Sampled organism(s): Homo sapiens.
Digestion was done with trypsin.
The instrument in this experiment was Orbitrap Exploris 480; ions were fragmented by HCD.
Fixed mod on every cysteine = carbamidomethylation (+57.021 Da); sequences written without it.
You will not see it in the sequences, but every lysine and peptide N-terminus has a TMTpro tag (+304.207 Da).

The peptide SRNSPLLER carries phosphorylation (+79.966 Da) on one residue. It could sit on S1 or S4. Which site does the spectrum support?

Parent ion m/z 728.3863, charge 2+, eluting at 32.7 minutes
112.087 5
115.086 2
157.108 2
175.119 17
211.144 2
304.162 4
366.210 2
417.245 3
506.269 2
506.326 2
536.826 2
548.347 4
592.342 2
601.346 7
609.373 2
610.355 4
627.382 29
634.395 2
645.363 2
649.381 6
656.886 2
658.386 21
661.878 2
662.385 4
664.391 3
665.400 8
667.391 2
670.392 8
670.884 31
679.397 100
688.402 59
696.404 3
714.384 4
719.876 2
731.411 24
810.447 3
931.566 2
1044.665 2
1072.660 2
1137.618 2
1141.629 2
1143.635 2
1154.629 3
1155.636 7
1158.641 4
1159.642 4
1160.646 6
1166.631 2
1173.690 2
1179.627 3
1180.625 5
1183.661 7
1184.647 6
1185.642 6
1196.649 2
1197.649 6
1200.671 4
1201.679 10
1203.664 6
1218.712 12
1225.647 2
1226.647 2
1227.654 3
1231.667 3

The modification sits at S4, so the peptide is SRNS[Phospho]PLLER. The ion evidence from b2 at 548.347 and b3 at 662.385 matches a modified S4 and not a modification on S1.

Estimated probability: 99%
Peak identities:
112.087  immonium R-NH3
157.108  y1-H2O
175.119  y1
211.144  PL internal
304.162  y2
366.210  b4-H3PO4++
417.245  y3
548.347  b2
592.342  b8-H3PO4++
609.373  y5-H2O
610.355  y5-NH3
627.382  y5
634.395  a3
645.363  b3-NH3
662.385  b3
679.397  precursor-H3PO4++
696.404  y6-H3PO4
719.876  precursor-NH3++
731.411  b4-H3PO4
810.447  y7-H3PO4